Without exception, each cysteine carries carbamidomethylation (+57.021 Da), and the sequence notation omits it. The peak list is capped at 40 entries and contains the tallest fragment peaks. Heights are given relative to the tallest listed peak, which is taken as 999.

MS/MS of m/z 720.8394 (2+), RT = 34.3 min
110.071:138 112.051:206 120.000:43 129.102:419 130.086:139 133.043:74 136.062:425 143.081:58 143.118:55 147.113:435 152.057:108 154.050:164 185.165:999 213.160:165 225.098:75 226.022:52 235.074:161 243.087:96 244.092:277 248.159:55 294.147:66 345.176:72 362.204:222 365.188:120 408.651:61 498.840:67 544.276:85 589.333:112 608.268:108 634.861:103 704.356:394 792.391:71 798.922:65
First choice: VISM[+15.9949]SDAINEAM[+15.9949]K [0.99]
Modified residues: oxidation on M4 and oxidation on M12 | Chemical formula: C58H101N15O23S2 | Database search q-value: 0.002 | Measured neutral mass: 1439.664 Da | Order not fixed by the main ion series: V1-I2, S3-D6, A7-I8, N9-E10
Fragment assignments: y1-H2O at 129.102; y1-NH3 at 130.086; y1 at 147.113; a2 at 185.165; b2 at 213.160; y2 at 294.147; y3 at 365.188; y5-CH4SO at 544.276; y5 at 608.268; y7 at 792.391

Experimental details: Sample details: organism: Bacillus sp. Proteins were cut into peptides with trypsin.